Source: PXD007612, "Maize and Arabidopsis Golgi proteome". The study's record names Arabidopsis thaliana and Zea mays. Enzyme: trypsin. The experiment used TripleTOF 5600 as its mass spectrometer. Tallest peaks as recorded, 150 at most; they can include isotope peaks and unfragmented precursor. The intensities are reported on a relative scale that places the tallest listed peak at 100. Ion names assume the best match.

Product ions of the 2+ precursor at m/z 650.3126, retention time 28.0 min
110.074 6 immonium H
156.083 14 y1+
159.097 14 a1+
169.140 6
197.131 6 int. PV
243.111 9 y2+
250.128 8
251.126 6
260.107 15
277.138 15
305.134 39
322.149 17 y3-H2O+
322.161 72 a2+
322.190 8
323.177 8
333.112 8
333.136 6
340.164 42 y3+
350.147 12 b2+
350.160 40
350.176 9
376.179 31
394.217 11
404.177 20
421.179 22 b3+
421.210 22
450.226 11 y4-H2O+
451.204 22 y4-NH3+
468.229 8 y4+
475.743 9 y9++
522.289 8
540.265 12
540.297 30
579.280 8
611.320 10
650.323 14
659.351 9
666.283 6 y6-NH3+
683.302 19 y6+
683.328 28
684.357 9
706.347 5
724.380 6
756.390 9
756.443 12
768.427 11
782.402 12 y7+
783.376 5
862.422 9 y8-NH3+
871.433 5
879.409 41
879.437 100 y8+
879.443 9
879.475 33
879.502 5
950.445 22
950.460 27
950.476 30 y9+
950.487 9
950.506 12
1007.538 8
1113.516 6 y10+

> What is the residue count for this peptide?
Number of residues: 11.

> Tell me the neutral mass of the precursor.
The expression (m/z − 1.00728) × 2 evaluates to 1298.611 Da.

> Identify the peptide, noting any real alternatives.
WYAPVSQQPSH
Reliability: 99%

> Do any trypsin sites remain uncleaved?
No missed cleavages.

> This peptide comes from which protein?
PRA1 family protein (PRA1F3, A0A3L6FQ08, Zea mays), residues 183 to 193.